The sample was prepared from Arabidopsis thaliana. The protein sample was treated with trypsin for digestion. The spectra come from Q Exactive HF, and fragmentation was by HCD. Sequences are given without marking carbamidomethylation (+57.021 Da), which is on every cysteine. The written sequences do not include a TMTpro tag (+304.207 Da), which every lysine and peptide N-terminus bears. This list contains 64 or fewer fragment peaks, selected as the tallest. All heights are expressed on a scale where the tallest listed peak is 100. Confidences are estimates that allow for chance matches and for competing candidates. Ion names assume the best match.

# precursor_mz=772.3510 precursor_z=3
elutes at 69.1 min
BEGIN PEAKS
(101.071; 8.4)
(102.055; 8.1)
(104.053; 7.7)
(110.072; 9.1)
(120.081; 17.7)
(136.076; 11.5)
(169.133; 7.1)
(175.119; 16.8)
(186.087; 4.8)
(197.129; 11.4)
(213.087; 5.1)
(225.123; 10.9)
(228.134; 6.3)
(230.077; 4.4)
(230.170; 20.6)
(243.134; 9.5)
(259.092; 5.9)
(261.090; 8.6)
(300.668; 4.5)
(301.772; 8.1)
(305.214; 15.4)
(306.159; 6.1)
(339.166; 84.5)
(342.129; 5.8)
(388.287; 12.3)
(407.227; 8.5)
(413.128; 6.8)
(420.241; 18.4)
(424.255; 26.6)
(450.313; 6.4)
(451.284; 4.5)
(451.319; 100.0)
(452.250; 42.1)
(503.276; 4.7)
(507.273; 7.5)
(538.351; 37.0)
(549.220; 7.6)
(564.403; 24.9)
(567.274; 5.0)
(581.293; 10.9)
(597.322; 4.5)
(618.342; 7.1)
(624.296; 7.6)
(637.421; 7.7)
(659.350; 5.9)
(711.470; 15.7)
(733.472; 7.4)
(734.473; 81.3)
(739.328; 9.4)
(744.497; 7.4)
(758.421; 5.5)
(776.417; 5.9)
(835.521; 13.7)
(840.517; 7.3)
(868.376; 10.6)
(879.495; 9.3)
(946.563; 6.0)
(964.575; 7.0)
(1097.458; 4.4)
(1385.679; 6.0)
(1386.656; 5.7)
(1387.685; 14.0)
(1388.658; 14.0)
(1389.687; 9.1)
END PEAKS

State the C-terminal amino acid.
Lysine, K.

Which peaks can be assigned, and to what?
451.319 [y1+ +K], 564.403 [y2+ +L], 711.470 [y3+ +F], 840.517 [y4+ +E], 452.250 [b1+ +M[+15.9949]], 567.274 [b2+ +N[+0.9840]], 624.296 [b3+ +G], 739.328 [b4+ +D], 868.376 [b5+ +E], 1097.458 [b7+ +ND], 503.276 [b2-CH4SO+], 424.255 [a1+], 102.055 [imm. E], 104.053 [imm. M], 120.081 [imm. F], 305.214 [intact tag]

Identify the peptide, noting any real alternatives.
M[+15.9949]N[+0.9840]GDENDSCMEFLK (99%)

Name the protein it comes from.
Thioredoxin-like protein CDSP32, chloroplastic (CDSP32, Q9SGS4), residues 245 to 258 (other genes whose proteins hold it: 2).